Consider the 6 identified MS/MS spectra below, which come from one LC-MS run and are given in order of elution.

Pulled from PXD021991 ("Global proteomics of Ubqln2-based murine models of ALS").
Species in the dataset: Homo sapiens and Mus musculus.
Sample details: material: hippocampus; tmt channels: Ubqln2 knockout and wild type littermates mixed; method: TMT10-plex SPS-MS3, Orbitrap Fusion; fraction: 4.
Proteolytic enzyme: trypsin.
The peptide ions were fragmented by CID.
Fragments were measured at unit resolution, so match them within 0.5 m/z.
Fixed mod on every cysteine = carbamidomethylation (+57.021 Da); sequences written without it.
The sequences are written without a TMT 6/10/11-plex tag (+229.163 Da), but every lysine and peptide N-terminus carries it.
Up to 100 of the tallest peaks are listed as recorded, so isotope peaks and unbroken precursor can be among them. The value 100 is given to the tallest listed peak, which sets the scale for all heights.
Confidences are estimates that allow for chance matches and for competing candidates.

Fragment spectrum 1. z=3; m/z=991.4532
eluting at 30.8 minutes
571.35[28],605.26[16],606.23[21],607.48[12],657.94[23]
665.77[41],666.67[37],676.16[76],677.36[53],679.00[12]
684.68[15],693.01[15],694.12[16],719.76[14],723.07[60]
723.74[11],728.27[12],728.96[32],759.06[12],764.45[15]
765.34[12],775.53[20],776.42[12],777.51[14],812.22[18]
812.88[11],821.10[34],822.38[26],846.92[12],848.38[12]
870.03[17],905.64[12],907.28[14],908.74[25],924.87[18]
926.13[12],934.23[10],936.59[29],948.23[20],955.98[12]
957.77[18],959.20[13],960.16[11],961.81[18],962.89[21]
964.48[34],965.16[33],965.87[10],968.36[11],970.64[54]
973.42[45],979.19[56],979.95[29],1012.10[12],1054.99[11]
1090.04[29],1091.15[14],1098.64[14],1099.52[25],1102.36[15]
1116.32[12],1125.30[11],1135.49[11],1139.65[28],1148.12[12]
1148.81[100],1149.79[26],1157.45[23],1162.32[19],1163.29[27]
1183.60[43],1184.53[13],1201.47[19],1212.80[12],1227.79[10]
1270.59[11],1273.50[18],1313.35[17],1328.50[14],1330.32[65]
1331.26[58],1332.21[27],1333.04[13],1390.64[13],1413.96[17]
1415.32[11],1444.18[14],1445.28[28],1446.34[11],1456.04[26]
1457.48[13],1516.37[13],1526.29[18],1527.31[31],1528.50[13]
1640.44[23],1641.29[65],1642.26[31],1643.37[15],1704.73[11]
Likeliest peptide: AAGAAGGGGGEGGGGGGGAANPAGGDSAVAGDEER picked at isotope +2
Est. probability: 0.90
Bond coverage: 14 of 34
Organism: Mus musculus
Neutral mass: 2971.338 Da (M+2 peak)
Order taken from the database: A1-A5, G6-G12, P22-A23, D26-A28, G31-R35
Fragment annotation: y6 676.16, y14 1330.32, y15^2 723.07, y14 iso1 1331.26, b30^2 1183.60, y14^2 665.77, b21^2 821.10, y23^2 965.16, y22^2 936.59, b5 571.35, y18^2 822.38, b13 1099.52, y12 1162.32, b25^2 961.81, y5 605.26, b18^2 693.01, b28^2 1098.64, b29^2 1148.12, b19^2 728.27, b16 1270.59

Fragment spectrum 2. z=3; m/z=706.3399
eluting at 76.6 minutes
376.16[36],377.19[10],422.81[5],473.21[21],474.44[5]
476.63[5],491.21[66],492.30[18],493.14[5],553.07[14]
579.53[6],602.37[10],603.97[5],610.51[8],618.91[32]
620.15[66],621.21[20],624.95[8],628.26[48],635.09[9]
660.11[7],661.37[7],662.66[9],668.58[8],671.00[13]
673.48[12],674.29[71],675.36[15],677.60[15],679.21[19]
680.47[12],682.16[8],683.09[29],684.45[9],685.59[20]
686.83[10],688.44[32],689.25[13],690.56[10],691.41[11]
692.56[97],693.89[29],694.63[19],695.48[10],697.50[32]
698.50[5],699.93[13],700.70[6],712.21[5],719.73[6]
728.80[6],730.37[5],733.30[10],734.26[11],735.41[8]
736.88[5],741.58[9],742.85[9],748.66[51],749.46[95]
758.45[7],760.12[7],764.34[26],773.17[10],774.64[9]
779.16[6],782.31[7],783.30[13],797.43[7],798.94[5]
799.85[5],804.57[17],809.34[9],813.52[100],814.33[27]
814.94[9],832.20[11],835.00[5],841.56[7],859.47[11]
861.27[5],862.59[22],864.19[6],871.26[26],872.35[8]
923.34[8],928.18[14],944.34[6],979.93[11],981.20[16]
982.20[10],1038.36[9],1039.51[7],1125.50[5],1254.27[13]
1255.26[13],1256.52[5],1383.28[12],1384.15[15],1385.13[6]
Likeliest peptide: TSFDENDSEELEDK picked at isotope +1
Est. probability: 0.99
Bond coverage: 9 of 13
Organism: Mus musculus
Neutral mass: 2115.998 Da (M+1 peak)
Order taken from the database: T1-E5
Fragment annotation: b12^2 813.52, b10^2 692.56, y3 620.15, y2 491.21, b11^2 748.66, b9^2 628.26, y1 376.16, b9-H2O^2 618.91, b13^2 871.26, y2-H2O 473.21, y3 iso1 621.21, y2 iso1 492.30, p-H2O^3 699.93, b9 1254.27, y4 733.30, y1 iso1 377.19, b5 809.34, b7 1038.36, b6 923.34, b7 iso1 1039.51, b8 1125.50

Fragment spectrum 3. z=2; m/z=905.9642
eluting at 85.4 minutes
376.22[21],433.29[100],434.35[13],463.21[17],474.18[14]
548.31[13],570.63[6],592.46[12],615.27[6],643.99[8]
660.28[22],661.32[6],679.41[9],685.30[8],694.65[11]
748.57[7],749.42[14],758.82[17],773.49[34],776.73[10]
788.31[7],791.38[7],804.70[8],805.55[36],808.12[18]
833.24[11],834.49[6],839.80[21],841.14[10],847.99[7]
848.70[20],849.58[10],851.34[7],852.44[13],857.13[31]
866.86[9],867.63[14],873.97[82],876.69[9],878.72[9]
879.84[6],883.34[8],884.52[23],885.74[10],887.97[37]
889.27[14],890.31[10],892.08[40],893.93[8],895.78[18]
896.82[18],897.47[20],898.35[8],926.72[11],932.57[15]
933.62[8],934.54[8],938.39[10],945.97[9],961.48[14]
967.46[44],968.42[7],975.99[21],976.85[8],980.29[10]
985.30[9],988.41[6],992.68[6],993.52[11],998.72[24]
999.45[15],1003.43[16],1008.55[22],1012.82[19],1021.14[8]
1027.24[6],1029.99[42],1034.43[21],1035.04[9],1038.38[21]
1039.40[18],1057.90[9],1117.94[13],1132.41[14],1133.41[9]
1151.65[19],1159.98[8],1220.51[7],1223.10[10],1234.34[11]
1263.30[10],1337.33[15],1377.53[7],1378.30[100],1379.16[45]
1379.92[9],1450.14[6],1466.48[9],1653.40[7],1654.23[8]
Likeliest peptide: DESVITEEMN(deam)GK
Est. probability: 0.99
Bond coverage: 9 of 11
Organism: Mus musculus
Neutral mass: 1809.914 Da
Order taken from the database: S3-V4, T6-E7
Fragment annotation: b10 1378.30, y2 433.29, b10 iso1 1379.16, b5 773.49, b4 660.28, y7 1038.38, y1 376.22, y8 1151.65, y5 808.12, y7 iso1 1039.40, b7 1003.43, b8 1132.41, b2 474.18, y2 iso1 434.35, y3 548.31, y11 1466.48, b7-H2O 985.30, b8 iso1 1133.41, y4 679.41, y5-NH3 791.38

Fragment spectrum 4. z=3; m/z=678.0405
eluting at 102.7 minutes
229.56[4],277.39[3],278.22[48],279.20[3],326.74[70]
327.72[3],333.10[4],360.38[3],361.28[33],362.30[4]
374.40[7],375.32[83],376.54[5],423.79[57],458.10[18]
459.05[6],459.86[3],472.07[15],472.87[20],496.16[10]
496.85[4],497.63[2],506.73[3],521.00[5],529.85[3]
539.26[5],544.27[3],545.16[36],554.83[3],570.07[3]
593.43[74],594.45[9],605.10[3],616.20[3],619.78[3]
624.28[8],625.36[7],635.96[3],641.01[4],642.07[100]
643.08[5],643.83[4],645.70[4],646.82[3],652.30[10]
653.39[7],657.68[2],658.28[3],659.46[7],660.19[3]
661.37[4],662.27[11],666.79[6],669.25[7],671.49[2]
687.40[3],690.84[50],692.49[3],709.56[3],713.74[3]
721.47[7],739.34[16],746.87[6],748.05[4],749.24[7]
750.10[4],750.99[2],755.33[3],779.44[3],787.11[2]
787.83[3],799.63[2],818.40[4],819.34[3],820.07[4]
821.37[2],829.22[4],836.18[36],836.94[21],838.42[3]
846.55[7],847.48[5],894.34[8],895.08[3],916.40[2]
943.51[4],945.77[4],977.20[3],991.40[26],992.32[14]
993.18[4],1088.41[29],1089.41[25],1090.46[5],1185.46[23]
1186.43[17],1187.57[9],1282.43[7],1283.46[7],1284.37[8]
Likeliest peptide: MPPPPPPPPPEEYK picked at isotope +1
Est. probability: 0.99
Bond coverage: 10 of 13
Neutral mass: 2031.100 Da (M+1 peak)
Order taken from the database: P10-E12, Y13-K14
Fragment annotation: y9^2 642.07, b5^2 375.32, y8^2 593.43, b4^2 326.74, b6^2 423.79, y10^2 690.84, b3^2 278.22, y13^2 836.18, y7^2 545.16, b1 361.28, y7 1088.41, y6 991.40, y8 1185.46, b2 458.10, y8 iso1 1186.43, y11^2 739.34, b7^2 472.07, y6 iso1 992.32, b4 652.30, y6^2 496.16, a4 624.28, y5 894.34, b5 749.24, b2 iso1 459.05, y2 539.26, b5 iso1 750.10, b1 iso1 362.30, b7 943.51, a1 333.10

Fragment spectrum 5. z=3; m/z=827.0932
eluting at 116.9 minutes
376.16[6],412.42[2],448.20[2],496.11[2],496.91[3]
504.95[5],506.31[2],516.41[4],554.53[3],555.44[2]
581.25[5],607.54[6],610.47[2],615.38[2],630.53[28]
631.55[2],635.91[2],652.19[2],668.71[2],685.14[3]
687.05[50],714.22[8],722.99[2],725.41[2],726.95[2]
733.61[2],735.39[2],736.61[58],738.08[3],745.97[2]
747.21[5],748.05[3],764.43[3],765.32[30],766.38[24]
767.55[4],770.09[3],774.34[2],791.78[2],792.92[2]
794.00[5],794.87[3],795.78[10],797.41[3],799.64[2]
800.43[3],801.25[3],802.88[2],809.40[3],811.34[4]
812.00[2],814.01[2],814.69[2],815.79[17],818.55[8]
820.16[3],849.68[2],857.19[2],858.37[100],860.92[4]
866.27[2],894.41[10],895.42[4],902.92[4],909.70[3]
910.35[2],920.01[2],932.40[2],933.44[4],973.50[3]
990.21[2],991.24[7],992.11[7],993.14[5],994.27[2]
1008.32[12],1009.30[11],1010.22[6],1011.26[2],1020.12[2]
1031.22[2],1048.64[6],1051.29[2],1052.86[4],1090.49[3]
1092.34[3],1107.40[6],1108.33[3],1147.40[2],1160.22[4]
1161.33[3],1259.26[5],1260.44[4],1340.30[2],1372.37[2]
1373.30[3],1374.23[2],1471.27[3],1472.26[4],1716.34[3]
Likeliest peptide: N(deam)ETGGGEGVEVLVNEPYEK
Est. probability: 0.85
Bond coverage: 8 of 18
Neutral mass: 2478.258 Da
Order taken from the database: N1-G8, V9-E10, P16-E18
Fragment annotation: b15^2 or y13-H2O^2 858.37, b13^2 736.61, b12^2 687.05, y4 765.32, b11^2 630.53, y6 1008.32, y5 894.41, y1 376.16, y7 1107.40, y5 iso1 895.42, b10 1160.22, y7 iso1 1108.33, b10 iso1 1161.33, b8 932.40, b12 1372.37, y11^2 774.34

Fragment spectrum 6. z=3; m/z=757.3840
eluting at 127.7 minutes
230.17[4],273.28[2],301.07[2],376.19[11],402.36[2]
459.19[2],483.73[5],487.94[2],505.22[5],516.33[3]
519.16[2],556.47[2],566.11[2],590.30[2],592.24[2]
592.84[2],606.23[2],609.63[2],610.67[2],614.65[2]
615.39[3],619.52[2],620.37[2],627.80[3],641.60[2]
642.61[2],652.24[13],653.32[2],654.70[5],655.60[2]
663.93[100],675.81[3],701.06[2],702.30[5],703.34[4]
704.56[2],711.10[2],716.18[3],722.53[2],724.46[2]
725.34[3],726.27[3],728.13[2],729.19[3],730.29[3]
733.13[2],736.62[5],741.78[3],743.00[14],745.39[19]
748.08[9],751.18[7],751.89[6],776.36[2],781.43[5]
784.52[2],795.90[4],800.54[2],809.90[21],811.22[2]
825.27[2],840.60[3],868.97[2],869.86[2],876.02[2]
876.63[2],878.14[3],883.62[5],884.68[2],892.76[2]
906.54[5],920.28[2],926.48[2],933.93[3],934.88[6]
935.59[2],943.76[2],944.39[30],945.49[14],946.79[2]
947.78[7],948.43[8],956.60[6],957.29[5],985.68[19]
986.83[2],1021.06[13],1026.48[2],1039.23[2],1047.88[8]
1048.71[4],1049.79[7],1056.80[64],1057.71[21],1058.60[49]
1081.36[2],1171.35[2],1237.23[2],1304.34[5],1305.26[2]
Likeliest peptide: ATGGPYGSLGVDYEFEK plus a sodium ion in place of a proton (+21.982 Da), site not determined
Est. probability: 0.90
Neutral mass: 2269.130 Da
Fragment annotation: b12^2 663.93, y5 944.39, b14^2 809.90, y16^2 985.68, b13^2 745.39, y5 iso1 945.49, y3 652.24, y1 376.19, y11^2 748.08, b16^2 948.43, y15^2 934.88, y4 781.43, y2 505.22, y14^2 906.54, b4 516.33, y9^2 675.81, y3 iso1 653.32, b1 301.07, y6 1081.36